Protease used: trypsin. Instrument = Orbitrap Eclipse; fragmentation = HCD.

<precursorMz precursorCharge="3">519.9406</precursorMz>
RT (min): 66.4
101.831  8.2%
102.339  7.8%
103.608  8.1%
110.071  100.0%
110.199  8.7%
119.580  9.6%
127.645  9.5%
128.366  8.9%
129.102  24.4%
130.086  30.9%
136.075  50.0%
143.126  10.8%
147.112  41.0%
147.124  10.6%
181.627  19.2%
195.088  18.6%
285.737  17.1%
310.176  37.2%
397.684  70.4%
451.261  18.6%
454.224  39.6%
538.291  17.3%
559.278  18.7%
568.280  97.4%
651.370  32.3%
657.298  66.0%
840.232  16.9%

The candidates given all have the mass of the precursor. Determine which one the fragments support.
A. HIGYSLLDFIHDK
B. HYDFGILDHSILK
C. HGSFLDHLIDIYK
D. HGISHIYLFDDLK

Option: C; peptide: HGSFLDHLIDIYK.

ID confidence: 99%
Assignments: 147.112 [y1 +K], 310.176 [y2 +Y], 538.291 [y4 +DI], 651.370 [y5 +I], 451.261 [y7²⁺ +HL], 195.088 [b2 +HG], 657.298 [b6], 397.684 [b7²⁺ +H], 454.224 [b8²⁺ +L], 568.280 [b10²⁺ +ID], 129.102 [y1-H2O], 130.086 [y1-NH3], 559.278 [b10-H2O²⁺], 110.071 [H immonium], 136.075 [Y immonium]